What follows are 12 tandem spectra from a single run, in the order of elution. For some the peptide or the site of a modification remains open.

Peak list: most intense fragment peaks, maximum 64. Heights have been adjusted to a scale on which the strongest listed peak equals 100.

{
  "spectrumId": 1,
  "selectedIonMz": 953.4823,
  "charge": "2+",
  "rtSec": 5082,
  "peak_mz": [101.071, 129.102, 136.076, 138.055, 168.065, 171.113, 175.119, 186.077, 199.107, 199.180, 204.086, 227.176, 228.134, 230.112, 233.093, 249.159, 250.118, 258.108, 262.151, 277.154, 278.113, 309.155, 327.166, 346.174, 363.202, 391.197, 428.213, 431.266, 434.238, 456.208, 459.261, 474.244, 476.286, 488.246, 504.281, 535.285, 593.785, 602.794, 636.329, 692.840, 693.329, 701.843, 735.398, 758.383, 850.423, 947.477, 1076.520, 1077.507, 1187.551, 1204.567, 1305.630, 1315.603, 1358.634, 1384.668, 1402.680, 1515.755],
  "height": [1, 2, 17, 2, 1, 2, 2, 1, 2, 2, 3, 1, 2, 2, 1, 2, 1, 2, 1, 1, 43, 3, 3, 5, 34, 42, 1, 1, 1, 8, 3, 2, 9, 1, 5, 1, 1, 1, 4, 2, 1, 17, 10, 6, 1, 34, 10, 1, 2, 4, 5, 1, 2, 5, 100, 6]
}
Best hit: GGYIIPTQQ[Deamidated]PDVTTTASR (very high)
Explained peaks:
y13 1402.680
b3 278.113
b4 391.197
a4 363.202
y9 947.477
imm. Y 136.076
y13^2+ 701.843
y10 1076.520
y7 735.398
a5 476.286
int(PTQQ[Deamidated]) 456.208
y14 1515.755
y14^2+ 758.383
y12 1305.630
y13-H2O 1384.668
b5 504.281
y6 636.329
int(PTQ-H2O) 309.155
int(PTQ) 327.166
int(YI-CO) 249.159
int(QQ[Deamidated]) 258.108
int(PT-CO) 171.113
y1 175.119
int(TQ) 230.112
y13-H2O^2+ 692.840
int(II-CO) 199.180
y9^2+ 474.244
int(PT) 199.107
y11-NH3 1187.551
y2 262.151
y4 434.238
int(YI) 277.154
a3 250.118
y13-NH3^2+ 693.329
imm. Q 101.071
y5 535.285
y11^2+ 602.794
y11-H2O^2+ 593.785
y8 850.423
int(II) 227.176

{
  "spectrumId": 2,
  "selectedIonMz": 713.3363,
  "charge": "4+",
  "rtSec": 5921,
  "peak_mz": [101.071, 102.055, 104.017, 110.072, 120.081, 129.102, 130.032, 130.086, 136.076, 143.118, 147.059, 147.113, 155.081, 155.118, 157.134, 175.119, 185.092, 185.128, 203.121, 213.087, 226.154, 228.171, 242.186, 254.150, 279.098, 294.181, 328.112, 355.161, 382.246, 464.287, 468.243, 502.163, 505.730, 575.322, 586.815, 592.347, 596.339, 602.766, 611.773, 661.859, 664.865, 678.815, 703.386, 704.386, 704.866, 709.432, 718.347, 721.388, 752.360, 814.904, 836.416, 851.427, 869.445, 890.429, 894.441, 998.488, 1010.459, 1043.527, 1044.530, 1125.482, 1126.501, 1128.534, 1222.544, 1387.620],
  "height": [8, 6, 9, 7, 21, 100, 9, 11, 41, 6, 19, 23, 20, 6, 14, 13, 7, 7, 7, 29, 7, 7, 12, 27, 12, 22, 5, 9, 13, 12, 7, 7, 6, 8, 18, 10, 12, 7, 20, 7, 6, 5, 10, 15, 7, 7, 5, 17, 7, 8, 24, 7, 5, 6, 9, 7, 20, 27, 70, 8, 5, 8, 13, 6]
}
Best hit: IKPEGAIQNNDGLYDPDC[Propionamide]DEQGLFK (high)
Explained peaks:
y1-H2O 129.102
imm. Y 136.076
b5-H2O^2+ 254.150
y7 836.416
y1 147.113
y2 294.181
imm. F 120.081
y8 1010.459
y10^2+ 611.773
y6 721.388
y10 1222.544
y4 464.287
b6 596.339
b2 242.186
y1-NH3 130.086
y6-H2O 703.386
y5 592.347
int(PEGA) 355.161
y5-NH3 575.322
imm. Q 101.071
y9 1125.482
b15^2+ 814.904
b7 709.432
int(DPDC[Propionamide]) 502.163
y10-H2O^2+ 602.766
int(PEGAI) 468.243
y8^2+ 505.730
imm. E 102.055
int(DPD) 328.112

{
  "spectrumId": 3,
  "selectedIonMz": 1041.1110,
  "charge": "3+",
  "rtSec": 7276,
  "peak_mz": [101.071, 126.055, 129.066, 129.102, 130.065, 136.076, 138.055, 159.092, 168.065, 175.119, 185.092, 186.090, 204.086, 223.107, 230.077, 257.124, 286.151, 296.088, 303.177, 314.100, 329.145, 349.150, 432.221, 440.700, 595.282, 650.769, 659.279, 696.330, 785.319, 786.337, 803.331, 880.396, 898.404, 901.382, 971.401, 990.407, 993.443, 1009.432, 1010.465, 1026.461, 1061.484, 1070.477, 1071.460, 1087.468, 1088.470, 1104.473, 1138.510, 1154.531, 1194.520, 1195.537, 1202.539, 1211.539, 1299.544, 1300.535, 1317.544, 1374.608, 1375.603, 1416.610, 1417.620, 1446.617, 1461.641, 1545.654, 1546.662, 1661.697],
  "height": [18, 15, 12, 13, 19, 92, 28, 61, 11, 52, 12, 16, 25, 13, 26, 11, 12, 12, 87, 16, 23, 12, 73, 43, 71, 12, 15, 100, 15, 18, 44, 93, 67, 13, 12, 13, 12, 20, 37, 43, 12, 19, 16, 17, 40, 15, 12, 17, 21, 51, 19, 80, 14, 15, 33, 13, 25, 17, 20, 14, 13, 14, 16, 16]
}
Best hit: ETWDDRWVNDVEDSYGQQW[Oxidation]TYEQR (high)
Explained peaks:
y5 696.330
y6-H2O 880.396
imm. Y 136.076
y2 303.177
y9 1211.539
y3 432.221
y4 595.282
y6 898.404
imm. W 159.092
y1 175.119
b6 803.331
y7 1026.461
y6-H2O^2+ 440.700
b8 1088.470
b10 1317.544
int(ND) 230.077
int(VND) 329.145
y9-NH3 1194.520
y7-NH3 1009.432
b11 isotope 1417.620
b8-H2O 1070.477
b9 1202.539
imm. Q 101.071
y8 1154.531
b11 1416.610
b8-NH3 1071.460
b12 isotope 1546.662
b10^2+ 659.279
b6-H2O 785.319
b10-NH3 1300.535
b12 1545.654
b10-H2O 1299.544
y11 1461.641
y10 1374.608
y2-NH3 286.151
b7-H2O 971.401
int(YGQ) 349.150
b10-NH3^2+ 650.769
int(QQ) 257.124

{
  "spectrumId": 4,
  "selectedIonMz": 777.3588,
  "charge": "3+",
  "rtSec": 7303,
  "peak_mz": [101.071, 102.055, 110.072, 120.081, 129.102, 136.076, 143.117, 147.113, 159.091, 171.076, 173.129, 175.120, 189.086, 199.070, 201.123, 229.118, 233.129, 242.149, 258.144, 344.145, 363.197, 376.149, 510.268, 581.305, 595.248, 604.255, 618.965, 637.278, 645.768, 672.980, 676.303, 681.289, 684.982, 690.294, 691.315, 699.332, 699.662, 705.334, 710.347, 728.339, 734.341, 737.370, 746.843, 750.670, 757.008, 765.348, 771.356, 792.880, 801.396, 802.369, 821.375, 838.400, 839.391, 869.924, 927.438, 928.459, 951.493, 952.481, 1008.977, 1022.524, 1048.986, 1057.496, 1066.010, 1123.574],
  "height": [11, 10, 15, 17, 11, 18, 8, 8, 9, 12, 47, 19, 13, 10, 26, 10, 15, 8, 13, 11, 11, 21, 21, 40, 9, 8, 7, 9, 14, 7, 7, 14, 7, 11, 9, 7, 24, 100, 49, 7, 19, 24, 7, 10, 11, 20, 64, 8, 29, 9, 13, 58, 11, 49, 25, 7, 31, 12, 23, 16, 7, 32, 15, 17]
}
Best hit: unknown

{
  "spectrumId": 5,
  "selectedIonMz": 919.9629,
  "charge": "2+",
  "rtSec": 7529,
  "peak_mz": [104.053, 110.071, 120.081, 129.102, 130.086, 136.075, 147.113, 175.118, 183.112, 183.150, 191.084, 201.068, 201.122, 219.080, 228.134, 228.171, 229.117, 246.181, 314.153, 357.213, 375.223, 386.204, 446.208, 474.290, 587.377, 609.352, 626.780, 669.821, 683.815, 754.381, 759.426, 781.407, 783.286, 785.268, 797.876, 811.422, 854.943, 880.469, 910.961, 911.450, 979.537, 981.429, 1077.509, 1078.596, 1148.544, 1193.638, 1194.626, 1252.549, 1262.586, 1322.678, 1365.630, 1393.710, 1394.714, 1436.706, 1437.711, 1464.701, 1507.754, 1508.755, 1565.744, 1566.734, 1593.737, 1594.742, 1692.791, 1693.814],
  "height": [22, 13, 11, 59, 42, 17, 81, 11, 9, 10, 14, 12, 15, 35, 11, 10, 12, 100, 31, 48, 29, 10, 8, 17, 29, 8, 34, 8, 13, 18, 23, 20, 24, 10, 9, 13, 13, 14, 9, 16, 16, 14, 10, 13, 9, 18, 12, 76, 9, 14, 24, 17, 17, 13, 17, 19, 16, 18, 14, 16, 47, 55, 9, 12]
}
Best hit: none found

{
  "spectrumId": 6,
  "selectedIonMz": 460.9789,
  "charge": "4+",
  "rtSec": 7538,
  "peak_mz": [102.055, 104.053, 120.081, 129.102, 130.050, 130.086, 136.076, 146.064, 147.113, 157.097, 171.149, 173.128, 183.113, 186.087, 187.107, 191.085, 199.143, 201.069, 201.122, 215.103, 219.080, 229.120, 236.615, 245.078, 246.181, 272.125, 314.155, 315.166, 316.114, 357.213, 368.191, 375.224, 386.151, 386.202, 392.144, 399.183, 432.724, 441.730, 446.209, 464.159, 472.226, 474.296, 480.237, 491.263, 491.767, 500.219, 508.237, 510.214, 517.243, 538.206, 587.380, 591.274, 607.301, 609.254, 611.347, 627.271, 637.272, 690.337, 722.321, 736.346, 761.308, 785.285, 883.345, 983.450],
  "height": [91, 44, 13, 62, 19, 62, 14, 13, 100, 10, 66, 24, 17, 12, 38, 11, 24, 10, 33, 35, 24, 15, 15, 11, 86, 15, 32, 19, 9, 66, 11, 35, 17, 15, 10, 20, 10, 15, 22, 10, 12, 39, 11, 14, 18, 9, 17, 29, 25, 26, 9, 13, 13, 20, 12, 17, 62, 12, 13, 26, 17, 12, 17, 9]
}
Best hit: MSINAEDVVVGDLVEVK and an aluminium ion in place of three protons (+23.958 Da), position not fixed by the fragments (high)
Explained peaks:
y1 147.113
imm. E 102.055
y2 246.181
y3-H2O 357.213
y1-H2O 129.102
y1-NH3 130.086
imm. M 104.053
y4 474.296
y3 375.224
b3-H2O 314.155
b5 517.243
b2 219.080
b4 446.209
int(SIN) 315.166
b7 761.308
int(SINA) 386.202
y8^2+ 441.730
y9^2+ 491.263
a2 191.085
b2-H2O 201.069
y8-H2O^2+ 432.724
b5-NH3 500.219
y5 587.380
int(AED) 316.114

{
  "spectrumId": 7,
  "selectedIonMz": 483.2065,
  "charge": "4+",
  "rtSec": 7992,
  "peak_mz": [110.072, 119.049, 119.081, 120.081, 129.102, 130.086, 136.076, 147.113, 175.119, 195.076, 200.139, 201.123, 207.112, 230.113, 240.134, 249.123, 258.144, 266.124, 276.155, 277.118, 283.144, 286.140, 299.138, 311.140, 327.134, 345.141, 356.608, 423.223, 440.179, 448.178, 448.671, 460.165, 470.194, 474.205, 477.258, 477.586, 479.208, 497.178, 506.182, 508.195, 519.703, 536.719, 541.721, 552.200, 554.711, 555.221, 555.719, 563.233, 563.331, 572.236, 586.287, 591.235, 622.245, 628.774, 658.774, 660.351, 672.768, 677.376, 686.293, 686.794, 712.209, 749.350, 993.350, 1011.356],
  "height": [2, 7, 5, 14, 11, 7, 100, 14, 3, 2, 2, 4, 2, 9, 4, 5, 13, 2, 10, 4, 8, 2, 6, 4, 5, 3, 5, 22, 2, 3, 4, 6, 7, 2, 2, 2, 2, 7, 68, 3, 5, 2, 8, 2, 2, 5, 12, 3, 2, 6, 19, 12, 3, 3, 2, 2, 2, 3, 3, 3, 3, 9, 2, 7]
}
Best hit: unknown

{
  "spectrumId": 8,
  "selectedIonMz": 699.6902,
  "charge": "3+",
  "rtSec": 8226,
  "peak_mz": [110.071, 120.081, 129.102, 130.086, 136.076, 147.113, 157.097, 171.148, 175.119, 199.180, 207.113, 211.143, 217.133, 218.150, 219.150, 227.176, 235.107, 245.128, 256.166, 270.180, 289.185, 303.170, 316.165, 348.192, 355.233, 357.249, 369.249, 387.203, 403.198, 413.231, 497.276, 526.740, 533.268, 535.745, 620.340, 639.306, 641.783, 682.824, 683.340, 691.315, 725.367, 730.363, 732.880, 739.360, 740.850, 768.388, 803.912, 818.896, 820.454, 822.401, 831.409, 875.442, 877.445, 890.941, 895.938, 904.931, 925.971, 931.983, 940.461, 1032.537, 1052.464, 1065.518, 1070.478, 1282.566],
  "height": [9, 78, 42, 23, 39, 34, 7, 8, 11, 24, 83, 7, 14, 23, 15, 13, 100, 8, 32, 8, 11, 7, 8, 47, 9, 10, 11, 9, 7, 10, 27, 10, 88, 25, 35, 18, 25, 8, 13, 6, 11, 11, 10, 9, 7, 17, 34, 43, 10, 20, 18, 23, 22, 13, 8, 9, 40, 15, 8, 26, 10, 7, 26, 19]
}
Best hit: SFLIGVVVPDPDSLPSFAAK, carrying a calcium ion in place of two protons (+37.947 Da) at an undetermined site (high)
Explained peaks:
b2 235.107
a2 207.113
imm. F 120.081
b3 348.192
y16^2+ 818.896
y1-H2O 129.102
y6 620.340
y1 147.113
int(GVV) 256.166
y10 1032.537
y12^2+ 641.783
int(LI-CO) 199.180
y1-NH3 130.086
y17^2+ 875.442
y2 218.150
y12 1282.566
y18^2+ 931.983
int(LI) 227.176
int(IGVV) 369.249
y3 289.185
y8 820.454
int(GVVV) 355.233
int(IGV) 270.180
int(LP) 211.143
int(GV) 157.097
y14^2+ 740.850
int(PSFA) 403.198
b10 1065.518
y13^2+ 691.315

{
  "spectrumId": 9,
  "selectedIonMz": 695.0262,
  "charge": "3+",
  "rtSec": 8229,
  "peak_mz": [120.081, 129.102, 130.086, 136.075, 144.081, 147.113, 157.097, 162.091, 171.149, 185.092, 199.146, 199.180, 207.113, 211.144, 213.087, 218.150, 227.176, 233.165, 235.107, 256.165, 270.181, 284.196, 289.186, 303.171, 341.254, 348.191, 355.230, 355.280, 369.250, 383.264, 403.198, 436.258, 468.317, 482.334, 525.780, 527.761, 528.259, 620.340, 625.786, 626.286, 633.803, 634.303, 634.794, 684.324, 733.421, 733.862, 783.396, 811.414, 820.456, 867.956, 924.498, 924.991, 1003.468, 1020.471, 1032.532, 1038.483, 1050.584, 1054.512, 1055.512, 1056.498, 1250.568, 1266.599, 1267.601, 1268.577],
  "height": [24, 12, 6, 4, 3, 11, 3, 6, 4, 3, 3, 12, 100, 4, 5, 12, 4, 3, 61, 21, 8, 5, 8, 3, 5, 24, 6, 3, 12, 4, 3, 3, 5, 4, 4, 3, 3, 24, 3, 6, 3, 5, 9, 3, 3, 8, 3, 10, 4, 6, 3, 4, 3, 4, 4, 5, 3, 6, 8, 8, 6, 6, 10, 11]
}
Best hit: SFLIGVVVPDPDSLPSFAAK with an aluminium ion in place of three protons (+23.958 Da) (unlocalised) (high)
Explained peaks:
a2 207.113
b2 235.107
y6 620.340
imm. F 120.081
b3 348.191
int(GVV) 256.165
y1-H2O 129.102
y2 218.150
int(LI-CO) 199.180
int(IGVV) 369.250
y12 1268.577
y1 147.113
y12^2+ 634.794
y3 289.186
y14^2+ 733.862
int(IGV) 270.181
y12-H2O 1250.568
y12-NH3^2+ 626.286
y1-NH3 130.086
int(PD) 213.087
int(LIG) 284.196
int(LI) 227.176
y18^2+ 924.991
y10 1032.532
int(LP) 211.144
int(VV-CO) 171.149
int(LIGV) 383.264
y8 820.456
int(VV) 199.146
int(GV) 157.097
y4 436.258
int(PS) 185.092
y15^2+ 783.396
y7 733.421
y12-H2O^2+ 625.786
y13^2+ 684.324
int(PSFA) 403.198

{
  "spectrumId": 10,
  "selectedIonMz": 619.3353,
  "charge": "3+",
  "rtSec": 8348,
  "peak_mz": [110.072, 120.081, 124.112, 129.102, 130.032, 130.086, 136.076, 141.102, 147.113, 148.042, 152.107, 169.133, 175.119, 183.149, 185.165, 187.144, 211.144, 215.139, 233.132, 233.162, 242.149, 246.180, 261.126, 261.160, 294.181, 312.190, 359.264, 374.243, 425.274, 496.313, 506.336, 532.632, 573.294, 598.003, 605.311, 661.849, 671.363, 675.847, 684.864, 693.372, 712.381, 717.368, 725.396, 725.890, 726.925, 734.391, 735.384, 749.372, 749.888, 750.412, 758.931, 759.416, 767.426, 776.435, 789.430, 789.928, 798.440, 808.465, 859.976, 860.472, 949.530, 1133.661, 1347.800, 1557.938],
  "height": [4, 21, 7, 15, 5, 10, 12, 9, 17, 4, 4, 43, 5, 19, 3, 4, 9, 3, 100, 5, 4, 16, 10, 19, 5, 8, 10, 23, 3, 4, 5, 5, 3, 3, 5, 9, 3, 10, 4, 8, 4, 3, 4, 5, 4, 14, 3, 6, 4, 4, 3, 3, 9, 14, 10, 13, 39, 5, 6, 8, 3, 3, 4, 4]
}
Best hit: no reliable match

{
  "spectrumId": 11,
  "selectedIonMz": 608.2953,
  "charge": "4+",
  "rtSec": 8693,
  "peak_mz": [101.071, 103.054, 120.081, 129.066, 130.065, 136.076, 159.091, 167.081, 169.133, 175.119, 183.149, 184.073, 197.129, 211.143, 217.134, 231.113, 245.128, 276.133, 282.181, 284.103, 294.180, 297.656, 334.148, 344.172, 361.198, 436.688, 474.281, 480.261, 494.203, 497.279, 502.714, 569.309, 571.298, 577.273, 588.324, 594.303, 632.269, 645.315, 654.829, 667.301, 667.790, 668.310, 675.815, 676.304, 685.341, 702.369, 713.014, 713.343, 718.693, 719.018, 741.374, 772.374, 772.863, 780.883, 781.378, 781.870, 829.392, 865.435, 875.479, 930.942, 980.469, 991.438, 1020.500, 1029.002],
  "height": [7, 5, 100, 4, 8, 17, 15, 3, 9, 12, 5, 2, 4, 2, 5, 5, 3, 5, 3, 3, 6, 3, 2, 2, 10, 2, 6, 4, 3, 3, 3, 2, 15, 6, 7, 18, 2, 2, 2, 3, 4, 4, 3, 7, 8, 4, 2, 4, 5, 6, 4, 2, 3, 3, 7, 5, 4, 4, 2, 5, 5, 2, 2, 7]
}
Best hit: GAFPPVWNPLAYLDYNNLWR + an aluminium ion in place of three protons (+23.958 Da) (site open) (high)
Explained peaks:
imm. F 120.081
int(PPVWN) 594.303
imm. Y 136.076
y4-NH3 571.298
imm. W 159.091
y1 175.119
y2 361.198
int(PV-CO) 169.133
y5-NH3 685.341
y4 588.324
y12^2+ 781.378
a2 101.071
y10^2+ 676.304
y3 474.281
int(PPV) 294.180
b3 276.133
int(PL-CO) 183.149
int(FP-CO) 217.134
int(PV) 197.129
y10-NH3^2+ 667.790
int(PPVW) 480.261
b2 129.066
y13-H2O^2+ 829.392
y5 702.369
y6 865.435
y10-H2O^2+ 667.301
int(PLA) 282.181
int(FP) 245.128
y7^2+ 502.714
y12-NH3^2+ 772.863
y7-NH3^2+ 494.203
y12-H2O^2+ 772.374
y9-NH3^2+ 632.269
y16-H2O^2+ 1020.500
int(PL) 211.143
b6 569.309
y2-NH3 344.172

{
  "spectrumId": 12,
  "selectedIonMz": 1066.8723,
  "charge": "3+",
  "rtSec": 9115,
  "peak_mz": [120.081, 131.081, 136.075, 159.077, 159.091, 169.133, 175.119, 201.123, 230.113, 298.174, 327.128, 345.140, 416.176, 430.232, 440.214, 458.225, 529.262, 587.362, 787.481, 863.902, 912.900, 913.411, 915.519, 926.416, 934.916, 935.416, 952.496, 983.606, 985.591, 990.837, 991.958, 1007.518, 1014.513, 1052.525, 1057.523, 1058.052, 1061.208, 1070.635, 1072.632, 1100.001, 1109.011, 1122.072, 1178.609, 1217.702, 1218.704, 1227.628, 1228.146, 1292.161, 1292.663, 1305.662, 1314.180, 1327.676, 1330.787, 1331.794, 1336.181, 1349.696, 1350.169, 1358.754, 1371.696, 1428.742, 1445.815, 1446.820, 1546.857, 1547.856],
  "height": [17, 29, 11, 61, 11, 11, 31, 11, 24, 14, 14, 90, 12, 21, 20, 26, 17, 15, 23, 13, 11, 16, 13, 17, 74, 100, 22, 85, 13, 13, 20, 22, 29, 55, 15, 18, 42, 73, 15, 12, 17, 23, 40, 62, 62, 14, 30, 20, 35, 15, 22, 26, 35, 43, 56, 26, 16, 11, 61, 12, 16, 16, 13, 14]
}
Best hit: unknown

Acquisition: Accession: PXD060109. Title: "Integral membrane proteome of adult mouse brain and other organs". Source species: Mus musculus. Conditions of this sample: genotype: wild type; material: intestine; extract: integral membrane fraction (carbonate-extracted); time: adult. Digestion was done with trypsin.